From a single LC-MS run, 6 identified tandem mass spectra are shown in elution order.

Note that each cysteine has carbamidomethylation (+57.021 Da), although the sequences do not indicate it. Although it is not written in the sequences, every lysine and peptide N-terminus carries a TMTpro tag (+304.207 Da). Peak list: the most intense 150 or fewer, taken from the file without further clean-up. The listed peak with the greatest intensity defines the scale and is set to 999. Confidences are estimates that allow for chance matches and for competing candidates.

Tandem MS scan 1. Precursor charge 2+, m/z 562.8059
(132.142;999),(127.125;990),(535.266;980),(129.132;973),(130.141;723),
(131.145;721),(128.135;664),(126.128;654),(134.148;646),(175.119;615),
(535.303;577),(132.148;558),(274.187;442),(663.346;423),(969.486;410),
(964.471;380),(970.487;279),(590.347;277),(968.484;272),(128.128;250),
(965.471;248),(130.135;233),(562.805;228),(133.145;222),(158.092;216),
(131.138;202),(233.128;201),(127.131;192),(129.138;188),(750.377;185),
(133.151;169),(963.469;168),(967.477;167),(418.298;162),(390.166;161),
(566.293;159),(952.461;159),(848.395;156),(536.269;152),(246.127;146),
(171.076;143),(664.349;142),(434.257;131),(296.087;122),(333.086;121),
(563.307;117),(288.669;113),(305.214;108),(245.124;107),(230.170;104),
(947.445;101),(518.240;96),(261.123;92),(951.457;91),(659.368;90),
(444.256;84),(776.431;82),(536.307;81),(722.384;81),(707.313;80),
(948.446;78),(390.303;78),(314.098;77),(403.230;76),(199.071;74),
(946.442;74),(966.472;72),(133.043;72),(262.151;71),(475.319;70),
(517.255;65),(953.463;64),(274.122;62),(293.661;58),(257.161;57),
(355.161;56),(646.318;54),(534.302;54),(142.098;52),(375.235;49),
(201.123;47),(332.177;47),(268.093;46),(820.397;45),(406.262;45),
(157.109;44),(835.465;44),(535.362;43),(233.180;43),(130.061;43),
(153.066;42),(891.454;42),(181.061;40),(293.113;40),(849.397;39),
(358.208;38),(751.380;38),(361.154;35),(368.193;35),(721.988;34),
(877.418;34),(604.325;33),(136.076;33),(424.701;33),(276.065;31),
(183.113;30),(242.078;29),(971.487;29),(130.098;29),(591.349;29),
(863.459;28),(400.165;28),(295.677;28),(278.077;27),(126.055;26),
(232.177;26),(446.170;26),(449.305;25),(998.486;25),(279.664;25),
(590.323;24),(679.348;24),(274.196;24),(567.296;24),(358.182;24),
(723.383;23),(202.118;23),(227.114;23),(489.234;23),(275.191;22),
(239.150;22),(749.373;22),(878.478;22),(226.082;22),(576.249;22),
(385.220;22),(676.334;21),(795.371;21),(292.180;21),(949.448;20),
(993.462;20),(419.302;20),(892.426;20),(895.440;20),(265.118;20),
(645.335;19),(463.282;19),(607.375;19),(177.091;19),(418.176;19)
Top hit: LGDCISR
Certainty: 98%
Alternative assignments: -
Error: -0.7 ppm
Explained intensity: 60%
Precursor neutral mass: 1123.597 Da
What each peak is: 132.142 reporter | 127.125 reporter | 535.266 y4 | 129.132 reporter | 130.141 reporter | 131.145 reporter | 128.135 reporter | 126.128 reporter | 134.148 reporter | 175.119 y1 | 132.148 reporter | 590.347 b3 | 128.128 reporter | 130.135 reporter | 562.805 parent++ | 133.145 reporter | 158.092 y1-NH3 | 131.138 reporter | 127.131 reporter | 129.138 reporter | 750.377 b4 | 133.151 reporter | 418.298 b1 | 536.269 y4 13C | 333.086 internal-GDC | 563.307 parent++ 13C | 305.214 tag ion | 245.124 y2-NH3 | 518.240 y4-NH3 | 722.384 a4 | 707.313 y6 | 390.303 a1 | 133.043 imm. C(cam) | 262.151 y2 | 475.319 b2 | 517.255 y4-H2O | 375.235 y3 | 157.109 y1-H2O | 835.465 a5 | 358.208 y3-NH3 | 751.380 b4 13C | 361.154 internal-CIS | 591.349 b3 13C | 863.459 b5 | 446.170 internal-GDCI | 723.383 a4 13C | 419.302 b1 13C

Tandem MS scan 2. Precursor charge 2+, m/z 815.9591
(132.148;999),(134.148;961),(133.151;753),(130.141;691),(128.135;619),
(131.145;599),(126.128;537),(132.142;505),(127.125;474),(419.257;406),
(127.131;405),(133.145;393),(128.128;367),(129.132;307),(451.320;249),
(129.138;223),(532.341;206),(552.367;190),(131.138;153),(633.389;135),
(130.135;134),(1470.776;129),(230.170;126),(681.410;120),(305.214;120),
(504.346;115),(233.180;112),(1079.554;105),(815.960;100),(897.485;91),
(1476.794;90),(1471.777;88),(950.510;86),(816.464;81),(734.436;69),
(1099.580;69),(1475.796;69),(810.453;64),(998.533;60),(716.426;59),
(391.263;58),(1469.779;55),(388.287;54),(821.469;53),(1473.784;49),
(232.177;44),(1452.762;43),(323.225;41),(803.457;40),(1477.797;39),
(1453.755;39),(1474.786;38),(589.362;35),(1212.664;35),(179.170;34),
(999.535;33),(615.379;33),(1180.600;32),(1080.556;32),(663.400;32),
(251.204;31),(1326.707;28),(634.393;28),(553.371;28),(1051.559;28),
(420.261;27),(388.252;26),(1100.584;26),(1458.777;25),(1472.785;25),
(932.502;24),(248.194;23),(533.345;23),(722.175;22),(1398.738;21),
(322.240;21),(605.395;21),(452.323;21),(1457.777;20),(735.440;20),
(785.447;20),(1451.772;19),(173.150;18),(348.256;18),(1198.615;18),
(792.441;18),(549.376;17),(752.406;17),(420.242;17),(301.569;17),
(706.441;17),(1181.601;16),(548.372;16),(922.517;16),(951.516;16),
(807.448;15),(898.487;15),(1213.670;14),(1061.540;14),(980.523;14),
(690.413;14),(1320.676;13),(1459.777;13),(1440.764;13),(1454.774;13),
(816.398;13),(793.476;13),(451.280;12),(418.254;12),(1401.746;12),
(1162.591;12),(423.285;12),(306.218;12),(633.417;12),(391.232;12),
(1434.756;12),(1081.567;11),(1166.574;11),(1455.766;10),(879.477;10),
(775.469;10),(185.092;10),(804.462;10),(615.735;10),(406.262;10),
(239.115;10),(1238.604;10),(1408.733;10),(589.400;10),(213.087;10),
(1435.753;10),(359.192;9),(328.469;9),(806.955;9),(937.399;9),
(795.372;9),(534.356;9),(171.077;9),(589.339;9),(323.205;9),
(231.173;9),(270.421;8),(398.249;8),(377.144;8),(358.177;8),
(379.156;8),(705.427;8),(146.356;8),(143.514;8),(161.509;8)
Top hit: NLTTSEETK
Certainty: 99%
Alternative assignments: -
Error: -2.1 ppm
Explained intensity: 85%
Precursor neutral mass: 1629.904 Da
What each peak is: 132.148 reporter | 134.148 reporter | 133.151 reporter | 130.141 reporter | 128.135 reporter | 131.145 reporter | 126.128 reporter | 132.142 reporter | 127.125 reporter | 419.257 b1 | 127.131 reporter | 133.145 reporter | 128.128 reporter | 129.132 reporter | 451.320 y1 | 129.138 reporter | 532.341 b2 | 552.367 y2 | 131.138 reporter | 633.389 b3 | 130.135 reporter | 681.410 y3 | 305.214 tag ion | 504.346 a2 | 1079.554 b7 | 815.960 parent++ | 897.485 y5 | 950.510 b6 | 816.464 parent++ 13C | 734.436 b4 | 1099.580 y7 | 810.453 y4 | 998.533 y6 | 716.426 b4-H2O | 391.263 a1 | 821.469 b5 | 803.457 b5-H2O | 1212.664 y8 | 999.535 y6 13C | 615.379 b3-H2O | 1180.600 b8 | 1080.556 b7 13C | 663.400 y3-H2O | 634.393 b3 13C | 553.371 y2 13C | 1051.559 a7 | 420.261 b1 13C | 1100.584 y7 13C | 932.502 b6-H2O | 533.345 b2 13C | 605.395 a3 | 452.323 y1 13C | 735.440 b4 13C | 792.441 y4-H2O | 706.441 a4 | 1181.601 b8 13C | 922.517 a6 | 951.516 b6 13C | 807.448 parent-NH3++ | 898.487 y5 13C | 1213.670 y8 13C | 1061.540 b7-H2O | 980.523 y6-H2O | 793.476 a5 | 1162.591 b8-H2O | 306.218 tag ion 13C | 1081.567 b7 13C2 | 879.477 y5-H2O | 804.462 b5-H2O 13C | 806.955 parent-H2O++ | 534.356 y2-H2O

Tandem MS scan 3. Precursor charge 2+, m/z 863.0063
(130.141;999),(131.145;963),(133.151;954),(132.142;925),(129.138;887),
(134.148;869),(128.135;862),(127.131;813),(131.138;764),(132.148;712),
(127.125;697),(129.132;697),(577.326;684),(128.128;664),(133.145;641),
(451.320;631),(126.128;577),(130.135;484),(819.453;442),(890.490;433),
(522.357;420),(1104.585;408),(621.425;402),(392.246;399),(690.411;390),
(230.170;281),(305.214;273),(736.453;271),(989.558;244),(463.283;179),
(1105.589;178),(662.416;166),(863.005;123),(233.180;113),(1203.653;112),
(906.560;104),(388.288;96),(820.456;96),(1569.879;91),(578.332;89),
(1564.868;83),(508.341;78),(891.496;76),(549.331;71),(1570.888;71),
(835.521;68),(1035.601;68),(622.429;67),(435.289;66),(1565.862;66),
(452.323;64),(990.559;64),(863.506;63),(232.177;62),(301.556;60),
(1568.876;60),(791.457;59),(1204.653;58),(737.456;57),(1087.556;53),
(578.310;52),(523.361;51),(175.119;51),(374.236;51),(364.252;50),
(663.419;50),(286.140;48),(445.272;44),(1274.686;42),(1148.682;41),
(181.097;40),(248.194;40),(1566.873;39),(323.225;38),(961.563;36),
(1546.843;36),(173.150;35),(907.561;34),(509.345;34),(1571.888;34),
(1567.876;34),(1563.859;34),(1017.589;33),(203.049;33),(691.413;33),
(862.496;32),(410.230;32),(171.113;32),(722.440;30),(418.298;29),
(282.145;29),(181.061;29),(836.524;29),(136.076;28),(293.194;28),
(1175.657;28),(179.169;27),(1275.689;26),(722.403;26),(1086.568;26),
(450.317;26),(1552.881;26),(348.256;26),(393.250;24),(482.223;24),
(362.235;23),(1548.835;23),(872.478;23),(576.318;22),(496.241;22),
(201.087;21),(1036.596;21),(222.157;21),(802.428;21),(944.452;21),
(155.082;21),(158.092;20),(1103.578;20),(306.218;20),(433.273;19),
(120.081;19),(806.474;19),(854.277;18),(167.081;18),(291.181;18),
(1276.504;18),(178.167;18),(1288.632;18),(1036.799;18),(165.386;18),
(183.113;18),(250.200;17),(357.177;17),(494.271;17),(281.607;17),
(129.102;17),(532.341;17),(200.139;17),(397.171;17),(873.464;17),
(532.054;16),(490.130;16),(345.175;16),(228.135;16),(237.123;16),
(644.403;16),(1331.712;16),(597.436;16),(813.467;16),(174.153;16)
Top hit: SANIEAVDVAK
Certainty: 99%
Alternative assignments: -
Error: +0.9 ppm
Explained intensity: 88%
Precursor neutral mass: 1723.998 Da
What each peak is: 130.141 reporter | 131.145 reporter | 133.151 reporter | 132.142 reporter | 129.138 reporter | 134.148 reporter | 128.135 reporter | 127.131 reporter | 131.138 reporter | 132.148 reporter | 127.125 reporter | 129.132 reporter | 577.326 b3 | 128.128 reporter | 133.145 reporter | 451.320 y1 | 126.128 reporter | 130.135 reporter | 819.453 b5 | 890.490 b6 | 522.357 y2 | 1104.585 b8 | 621.425 y3 | 392.246 b1 | 690.411 b4 | 305.214 tag ion | 736.453 y4 | 989.558 b7 | 463.283 b2 | 1105.589 b8 13C | 662.416 a4 | 863.005 parent++ | 1203.653 b9 | 906.560 y6 | 820.456 b5 13C | 578.332 b3 13C | 891.496 b6 13C | 549.331 a3 | 835.521 y5 | 1035.601 y7 | 622.429 y3 13C | 435.289 a2 | 452.323 y1 13C | 990.559 b7 13C | 863.506 parent++ 13C | 791.457 a5 | 1204.653 b9 13C | 737.456 y4 13C | 1087.556 b8-NH3 | 523.361 y2 13C | 364.252 a1 | 663.419 a4 13C | 286.140 internal-AVD | 445.272 b2-H2O | 1274.686 b10 | 1148.682 y8 | 961.563 a7 | 907.561 y6 13C | 1017.589 y7-H2O | 691.413 b4 13C | 862.496 a6 | 171.113 internal-AV | 836.524 y5 13C | 1175.657 a9 | 1275.689 b10 13C | 1086.568 b8-H2O | 393.250 b1 13C | 872.478 b6-H2O | 201.087 internal-EA | 1036.596 y7 13C | 802.428 b5-NH3 | 306.218 tag ion 13C | 357.177 internal-NIE | 200.139 internal-NI-CO | 873.464 b6-NH3 | 228.135 internal-NI

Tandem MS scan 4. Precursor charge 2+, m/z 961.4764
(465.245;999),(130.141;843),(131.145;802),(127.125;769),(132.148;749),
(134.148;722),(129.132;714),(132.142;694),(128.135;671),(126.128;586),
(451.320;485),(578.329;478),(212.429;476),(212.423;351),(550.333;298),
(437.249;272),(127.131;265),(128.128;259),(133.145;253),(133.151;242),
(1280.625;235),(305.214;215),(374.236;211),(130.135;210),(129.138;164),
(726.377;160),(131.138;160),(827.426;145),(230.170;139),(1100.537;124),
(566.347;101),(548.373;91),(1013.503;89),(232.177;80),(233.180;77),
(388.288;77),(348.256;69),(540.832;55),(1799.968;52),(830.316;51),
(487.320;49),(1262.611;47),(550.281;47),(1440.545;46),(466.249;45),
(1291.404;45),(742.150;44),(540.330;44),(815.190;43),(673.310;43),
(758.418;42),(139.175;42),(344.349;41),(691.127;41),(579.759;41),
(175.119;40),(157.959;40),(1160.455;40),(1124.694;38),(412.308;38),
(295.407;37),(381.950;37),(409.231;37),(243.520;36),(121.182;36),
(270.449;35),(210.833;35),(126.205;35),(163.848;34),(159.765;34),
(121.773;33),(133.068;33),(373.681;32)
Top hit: CIPM[Oxidation]SWTCDK
Certainty: 99%
Alternative assignments: -
Error: -0.6 ppm
Explained intensity: 80%
Precursor neutral mass: 1920.938 Da
What each peak is: 465.245 b1 | 130.141 reporter | 131.145 reporter | 127.125 reporter | 132.148 reporter | 134.148 reporter | 129.132 reporter | 132.142 reporter | 128.135 reporter | 126.128 reporter | 451.320 y1 | 578.329 b2 | 550.333 a2 | 437.249 a1 | 127.131 reporter | 128.128 reporter | 133.145 reporter | 133.151 reporter | 1280.625 y8-CH4SO | 305.214 tag ion | 130.135 reporter | 129.138 reporter | 726.377 y3 | 131.138 reporter | 827.426 y4 | 1100.537 y6 | 566.347 y2 | 1013.503 y5 | 466.249 b1 13C | 758.418 b4-CH4SO

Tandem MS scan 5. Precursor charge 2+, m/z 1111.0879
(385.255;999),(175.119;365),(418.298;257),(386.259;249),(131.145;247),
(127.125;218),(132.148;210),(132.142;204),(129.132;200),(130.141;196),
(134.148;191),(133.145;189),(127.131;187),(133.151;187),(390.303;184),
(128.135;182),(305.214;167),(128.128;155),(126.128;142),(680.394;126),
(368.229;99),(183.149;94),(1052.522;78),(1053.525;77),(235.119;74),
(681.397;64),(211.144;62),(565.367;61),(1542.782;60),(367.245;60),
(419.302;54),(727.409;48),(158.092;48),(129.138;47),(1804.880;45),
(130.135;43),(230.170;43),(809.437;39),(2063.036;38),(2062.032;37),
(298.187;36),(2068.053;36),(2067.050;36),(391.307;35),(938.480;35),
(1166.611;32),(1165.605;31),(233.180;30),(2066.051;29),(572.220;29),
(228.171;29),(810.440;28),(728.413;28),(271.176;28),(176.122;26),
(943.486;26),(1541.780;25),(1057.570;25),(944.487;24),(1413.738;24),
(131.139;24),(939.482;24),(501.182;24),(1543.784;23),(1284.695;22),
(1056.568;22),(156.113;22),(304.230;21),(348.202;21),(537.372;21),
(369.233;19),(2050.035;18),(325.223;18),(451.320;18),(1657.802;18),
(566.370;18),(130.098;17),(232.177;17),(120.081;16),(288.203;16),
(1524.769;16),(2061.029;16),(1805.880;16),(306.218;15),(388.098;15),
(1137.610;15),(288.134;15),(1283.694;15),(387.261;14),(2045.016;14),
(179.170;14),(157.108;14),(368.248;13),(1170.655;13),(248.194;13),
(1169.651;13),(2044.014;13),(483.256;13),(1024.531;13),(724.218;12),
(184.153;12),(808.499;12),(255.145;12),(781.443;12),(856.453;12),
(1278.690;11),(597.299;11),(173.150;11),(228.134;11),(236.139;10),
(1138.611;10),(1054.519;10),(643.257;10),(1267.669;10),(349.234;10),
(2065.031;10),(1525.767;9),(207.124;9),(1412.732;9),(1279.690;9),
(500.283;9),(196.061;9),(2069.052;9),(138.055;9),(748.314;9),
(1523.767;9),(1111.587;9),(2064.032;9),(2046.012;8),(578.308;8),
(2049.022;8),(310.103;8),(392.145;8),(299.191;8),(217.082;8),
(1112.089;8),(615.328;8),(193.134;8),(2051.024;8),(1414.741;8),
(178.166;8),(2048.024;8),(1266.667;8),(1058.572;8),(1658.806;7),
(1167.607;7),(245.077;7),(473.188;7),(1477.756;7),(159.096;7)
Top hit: IFDEENILSELNDPLR
Certainty: 99%
Alternative assignments: -
Error: +0.6 ppm
Explained intensity: 85%
Precursor neutral mass: 2220.161 Da
What each peak is: 385.255 y3 | 175.119 y1 | 418.298 b1 | 386.259 y3 13C | 131.145 reporter | 127.125 reporter | 132.148 reporter | 132.142 reporter | 129.132 reporter | 130.141 reporter | 134.148 reporter | 133.145 reporter | 127.131 reporter | 133.151 reporter | 390.303 a1 | 128.135 reporter | 305.214 tag ion | 128.128 reporter | 126.128 reporter | 680.394 b3 | 368.229 y3-NH3 | 183.149 internal-PL-CO | 1052.522 b6 | 1053.525 b6 13C | 681.397 b3 13C | 211.144 internal-PL | 565.367 b2 | 367.245 y3-H2O | 419.302 b1 13C | 727.409 y6 | 158.092 y1-NH3 | 129.138 reporter | 130.135 reporter | 809.437 b4 | 391.307 a1 13C | 938.480 b5 | 1166.611 b7 13C | 1165.605 b7 | 810.440 b4 13C | 728.413 y6 13C | 271.176 y2-NH3 | 176.122 y1 13C | 943.486 y8 | 1541.780 y13 | 1057.570 y9 13C | 944.487 y8 13C | 131.139 reporter | 939.482 b5 13C | 1284.695 y11 13C | 1056.568 y9 | 537.372 a2 | 369.233 y3-NH3 13C | 566.370 b2 13C | 120.081 imm. F | 288.203 y2 | 306.218 tag ion 13C | 1137.610 a7 | 1283.694 y11 | 387.261 y3 13C2 | 157.108 y1-H2O | 368.248 y3-H2O 13C | 1170.655 y10 13C | 1169.651 y10 | 483.256 y4-NH3 | 1024.531 a6 | 184.153 internal-PL-CO 13C | 781.443 a4 | 856.453 y7 | 1278.690 b8 | 597.299 y5-NH3 | 228.134 internal-NI | 1138.611 a7 13C | 1267.669 y11-NH3 13C | 1412.732 y12 | 1279.690 b8 13C | 500.283 y4 | 1523.767 y13-H2O | 392.145 internal-FDE | 217.082 internal-SE | 1266.667 y11-NH3 | 1058.572 y9 13C2 | 1167.607 b7 13C2 | 245.077 internal-DE | 159.096 y1-NH3 13C

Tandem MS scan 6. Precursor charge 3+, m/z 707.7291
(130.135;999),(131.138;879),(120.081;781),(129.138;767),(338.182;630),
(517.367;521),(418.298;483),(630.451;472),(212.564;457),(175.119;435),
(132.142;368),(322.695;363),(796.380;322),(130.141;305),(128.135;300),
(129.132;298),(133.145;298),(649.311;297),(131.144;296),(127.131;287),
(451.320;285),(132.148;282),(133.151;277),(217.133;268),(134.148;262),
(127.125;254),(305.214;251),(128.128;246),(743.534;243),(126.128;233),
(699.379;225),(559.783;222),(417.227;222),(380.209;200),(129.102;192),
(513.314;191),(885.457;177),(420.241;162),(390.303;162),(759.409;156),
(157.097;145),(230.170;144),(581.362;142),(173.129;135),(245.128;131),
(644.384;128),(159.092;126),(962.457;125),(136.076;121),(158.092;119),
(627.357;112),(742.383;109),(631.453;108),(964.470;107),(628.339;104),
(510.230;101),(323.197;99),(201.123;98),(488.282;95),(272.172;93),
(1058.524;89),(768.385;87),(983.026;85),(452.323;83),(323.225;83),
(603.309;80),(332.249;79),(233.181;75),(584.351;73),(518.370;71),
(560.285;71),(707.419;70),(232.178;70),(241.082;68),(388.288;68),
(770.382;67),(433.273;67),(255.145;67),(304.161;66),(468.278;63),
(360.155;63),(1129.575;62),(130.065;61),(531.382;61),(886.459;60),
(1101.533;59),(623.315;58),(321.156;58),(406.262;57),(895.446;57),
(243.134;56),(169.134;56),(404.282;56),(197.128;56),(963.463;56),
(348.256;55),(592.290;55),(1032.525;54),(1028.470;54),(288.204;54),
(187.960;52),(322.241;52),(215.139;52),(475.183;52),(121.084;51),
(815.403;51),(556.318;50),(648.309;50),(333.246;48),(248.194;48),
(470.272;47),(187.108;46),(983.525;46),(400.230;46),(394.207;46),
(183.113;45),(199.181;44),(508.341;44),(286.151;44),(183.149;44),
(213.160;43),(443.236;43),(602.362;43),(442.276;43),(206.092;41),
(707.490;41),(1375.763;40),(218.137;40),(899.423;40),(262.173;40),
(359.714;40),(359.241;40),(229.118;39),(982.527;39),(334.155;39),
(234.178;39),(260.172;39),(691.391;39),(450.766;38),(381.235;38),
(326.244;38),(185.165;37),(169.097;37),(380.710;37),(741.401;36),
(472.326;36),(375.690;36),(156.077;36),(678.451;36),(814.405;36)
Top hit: LVILMEPFDDALRER
Certainty: 99%
Alternative assignments: -
Error: +1.4 ppm
Explained intensity: 57%
Precursor neutral mass: 2120.165 Da
What each peak is: 130.135 reporter | 131.138 reporter | 120.081 imm. F | 129.138 reporter | 517.367 b2 | 418.298 b1 | 630.451 b3 | 175.119 y1 | 132.142 reporter | 322.695 y5++ | 130.141 reporter | 128.135 reporter | 129.132 reporter | 133.145 reporter | 131.144 reporter | 127.131 reporter | 132.148 reporter | 133.151 reporter | 134.148 reporter | 127.125 reporter | 305.214 tag ion | 128.128 reporter | 743.534 b4 | 126.128 reporter | 559.783 y9++ | 380.209 y6++ | 390.303 a1 | 759.409 y6 | 644.384 y5 | 158.092 y1-NH3 | 627.357 y5-NH3 | 742.383 y6-NH3 | 631.453 b3 13C | 323.197 y5++ 13C | 518.370 b2 13C | 560.285 y9++ 13C | 304.161 y2 | 360.155 internal-PFD | 1101.533 y9-NH3 | 475.183 internal-PFDD | 121.084 imm. F 13C | 556.318 y4-NH3 | 470.272 internal-ALRE | 286.151 y2-H2O | 443.236 y3-NH3 | 326.244 internal-VIL | 380.710 y6++ 13C | 741.401 y6-H2O

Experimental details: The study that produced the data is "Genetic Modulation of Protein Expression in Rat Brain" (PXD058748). Organism(s): Rattus norvegicus. Experimental condition: material: whole brain. The proteins had been digested by trypsin. Mass spectrometer: Orbitrap Fusion. Fragmentation method: HCD.